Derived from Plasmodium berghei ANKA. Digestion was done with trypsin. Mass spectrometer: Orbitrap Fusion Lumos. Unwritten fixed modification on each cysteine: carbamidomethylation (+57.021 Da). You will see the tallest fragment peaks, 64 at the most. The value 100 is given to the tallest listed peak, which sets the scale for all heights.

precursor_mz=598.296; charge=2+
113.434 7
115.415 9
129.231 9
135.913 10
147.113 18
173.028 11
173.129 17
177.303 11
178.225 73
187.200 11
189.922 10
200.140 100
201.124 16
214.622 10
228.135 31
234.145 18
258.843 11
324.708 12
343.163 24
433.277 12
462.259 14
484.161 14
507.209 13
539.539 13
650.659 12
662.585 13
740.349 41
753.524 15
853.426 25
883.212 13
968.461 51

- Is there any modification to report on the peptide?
  The answer is no.

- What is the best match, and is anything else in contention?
  NLDIYDDISK
Estimated probability: 0.99

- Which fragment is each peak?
  - 147.11: y1
- 173.13: internal IS-CO
- 200.14: a2
- 201.12: internal IS
- 228.14: b2
- 234.15: y2
- 343.16: b3
- 462.26: y4
- 507.21: internal DIYD
- 740.35: y6
- 853.43: y7
- 968.46: y8

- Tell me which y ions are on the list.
  y1, y2, y4, y6, y7 and y8.

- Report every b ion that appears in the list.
  b2 and b3.

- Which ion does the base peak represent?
  m/z 200.140 represents a2, namely the first 2 residues (NL), charge 1+, minus CO.

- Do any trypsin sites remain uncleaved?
  Zero.